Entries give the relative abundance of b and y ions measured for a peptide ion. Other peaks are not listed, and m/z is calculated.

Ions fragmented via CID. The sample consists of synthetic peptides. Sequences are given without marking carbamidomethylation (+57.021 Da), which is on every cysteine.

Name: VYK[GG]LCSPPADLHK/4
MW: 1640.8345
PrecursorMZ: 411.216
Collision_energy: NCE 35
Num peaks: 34
147.113 4 y1
171.432 1 y4+++
199.132 13 y3++
227.462 2 y6+++
253.142 7 b3++
256.645 1 y4++
259.813 7 y7+++
263.139 17 b2
284.172 4 y2
288.824 2 y8+++
292.164 3 y5++
309.684 27 b4++
340.690 11 y6++
342.168 14 y9+++
379.862 30 y10+++
389.216 82 y7++
397.256 100 y3
433.215 67 b6++
460.575 95 y11+++
481.742 8 b7++
499.250 5 b12+++
505.277 10 b3
512.283 35 y4
514.929 44 y12+++
530.268 6 b8++
565.787 2 b9++
569.290 10 y10++
583.320 4 y5
618.361 7 b4
623.300 6 b10++
680.373 20 y6
777.425 7 y7
778.392 5 b5
865.424 1 b6

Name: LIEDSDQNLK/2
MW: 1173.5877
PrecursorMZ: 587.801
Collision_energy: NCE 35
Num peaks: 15
227.175 23 b2
356.218 9 b3
374.240 20 y3
471.245 9 b4
474.717 6 y8++
502.298 3 y4
531.259 11 y9++
558.277 6 b5
617.325 9 y5
673.304 3 b6
704.357 11 y6
801.362 11 b7
819.384 26 y7
948.427 100 y8
1028.490 20 b9

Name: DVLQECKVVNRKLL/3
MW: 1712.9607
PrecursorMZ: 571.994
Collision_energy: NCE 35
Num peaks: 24
187.144 13 y3++
215.103 7 b2
245.186 1 y2
328.187 3 b3
371.750 2 y6++
373.281 1 y3
421.285 1 y7++
456.245 2 b4
485.332 3 y8++
486.745 2 b8++
529.382 2 y4
536.279 4 b9++
565.347 8 y9++
629.869 24 y10++
643.425 7 y5
671.351 2 b11++
693.898 24 y11++
735.398 10 b12++
742.493 10 y6
750.440 100 y12++
791.940 7 b13++
841.562 2 y7
873.413 1 b7
972.482 2 b8

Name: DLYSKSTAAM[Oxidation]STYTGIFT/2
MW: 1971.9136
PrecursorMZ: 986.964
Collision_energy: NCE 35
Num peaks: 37
392.182 4 b3
437.239 2 y4
479.214 4 b4
538.287 8 y5
542.753 2 b10++
607.309 9 b5
636.792 2 b12++
694.341 9 b6
701.350 15 y6
718.324 3 b13++
747.861 1 y14++
768.848 2 b14++
791.377 10 y15++
795.388 19 b7
797.359 27 b15++
802.398 8 y7
853.901 100 b16++
866.425 56 b8
872.909 23 y16++
889.430 27 y8
927.435 87 b17++
929.451 34 y17++
937.463 33 b9
1036.466 22 y9
1084.498 47 b10
1107.503 44 y10
1171.530 11 b11
1178.540 12 y11
1272.578 15 b12
1279.588 3 y12
1366.620 5 y13
1435.641 24 b13
1494.714 2 y14
1536.689 13 b14
1581.746 4 y15
1593.710 4 b15
1706.794 16 b16

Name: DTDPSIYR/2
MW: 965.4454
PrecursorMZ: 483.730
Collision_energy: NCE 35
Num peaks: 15
175.119 2 y1
217.082 23 b2
269.653 1 y4++
318.179 32 y5++
332.109 30 b3
338.182 16 y2
375.693 21 y6++
426.217 2 y7++
429.162 2 b4
451.266 4 y3
538.298 6 y4
629.278 7 b6
635.351 100 y5
750.378 68 y6
792.341 3 b7

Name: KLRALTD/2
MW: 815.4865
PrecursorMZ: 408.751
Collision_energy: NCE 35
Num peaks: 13
134.045 9 y1
235.092 32 y2
288.161 1 y5++
291.708 8 b5++
342.232 100 b6++
344.703 1 y6++
398.287 6 b3
419.214 1 y4
469.325 3 b4
575.315 29 y5
582.409 26 b5
683.456 5 b6
688.399 54 y6

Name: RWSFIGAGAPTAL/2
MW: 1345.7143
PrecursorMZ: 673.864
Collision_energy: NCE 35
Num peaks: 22
304.187 1 y3
343.188 2 b2
401.239 57 y4
430.220 2 b3
472.277 7 y5
473.748 5 b9++
522.275 4 b10++
529.298 16 y6
572.799 12 b11++
577.288 6 b4
600.335 13 y7
608.317 30 b12++
657.357 18 y8
690.372 26 b5
747.394 5 b6
770.441 5 y9
818.431 22 b7
875.452 10 b8
917.509 2 y10
946.489 100 b9
1004.541 2 y11
1144.590 5 b11

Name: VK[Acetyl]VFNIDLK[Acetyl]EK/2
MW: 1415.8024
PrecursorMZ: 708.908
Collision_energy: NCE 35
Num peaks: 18
270.181 34 b2
276.155 3 y2
369.250 30 b3
446.261 12 y3
516.318 7 b4
559.345 11 y4
630.361 6 b5
659.374 11 y10++
674.372 40 y5
743.445 14 b6
787.456 16 y6
858.472 5 b7
901.499 29 y7
971.556 5 b8
1048.567 90 y8
1141.662 7 b9
1147.636 100 y9
1270.704 5 b10

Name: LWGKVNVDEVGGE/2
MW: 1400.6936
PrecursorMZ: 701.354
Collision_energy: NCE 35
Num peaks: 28
205.082 2 y2
262.103 18 y3
300.171 23 b2
357.192 3 b3
361.172 24 y4
399.237 2 b7++
456.751 2 b8++
485.287 11 b4
490.214 9 y5
521.272 13 b9++
551.772 2 y11++
570.806 11 b10++
584.355 23 b5
599.317 16 b11++
605.241 52 y6
627.828 21 b12++
644.812 27 y12++
797.467 82 b7
818.353 19 y8
912.494 24 b8
917.421 12 y9
1041.536 48 b9
1045.516 5 y10
1102.537 100 y11
1140.605 74 b10
1197.626 12 b11
1254.648 5 b12
1288.617 1 y12

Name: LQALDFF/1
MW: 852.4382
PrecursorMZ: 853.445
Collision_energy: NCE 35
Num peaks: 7
313.187 13 b3
426.271 6 b4
428.182 7 y3
541.298 33 b5
612.303 24 y5
688.366 100 b6
740.361 4 y6

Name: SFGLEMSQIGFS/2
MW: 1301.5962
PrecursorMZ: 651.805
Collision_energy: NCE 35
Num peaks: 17
253.118 12 y2
292.129 25 b3
310.140 19 y3
405.213 19 b4
423.224 25 y4
534.256 44 b5
551.282 31 y5
638.314 100 y6
665.296 50 b6
752.328 12 b7
769.355 25 y7
880.387 31 b8
898.398 19 y8
993.471 50 b9
1050.492 31 b10
1068.503 6 y10
1197.561 6 b11

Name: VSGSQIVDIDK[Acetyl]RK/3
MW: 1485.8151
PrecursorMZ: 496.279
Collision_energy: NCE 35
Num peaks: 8
187.108 6 b2
351.219 2 y5++
458.267 1 y7++
514.809 2 y8++
578.838 3 y9++
622.354 3 y10++
650.865 100 y11++
694.381 49 y12++

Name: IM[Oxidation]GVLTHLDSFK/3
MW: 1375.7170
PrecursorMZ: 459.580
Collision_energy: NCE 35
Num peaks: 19
261.127 5 b2
318.148 1 b3
373.695 6 y6++
381.213 7 y3
384.707 4 b7++
417.217 2 b4
424.219 3 y7++
441.249 5 b8++
480.761 8 y8++
496.240 4 y4
498.763 3 b9++
530.301 3 b5
542.279 2 b10++
558.806 100 y10++
609.324 8 y5
632.324 49 y11++
746.383 4 y6
847.431 4 y7
960.515 3 y8

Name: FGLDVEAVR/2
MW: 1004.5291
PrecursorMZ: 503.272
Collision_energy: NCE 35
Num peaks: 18
175.119 7 y1
205.097 22 b2
274.187 11 y2
318.181 20 b3
344.685 1 y6++
345.224 21 y3
401.227 17 y7++
429.738 2 y8++
433.208 39 b4
474.267 80 y4
532.277 27 b5
573.336 54 y5
661.319 9 b6
688.362 100 y6
732.356 6 b7
801.446 51 y7
831.425 11 b8
858.468 34 y8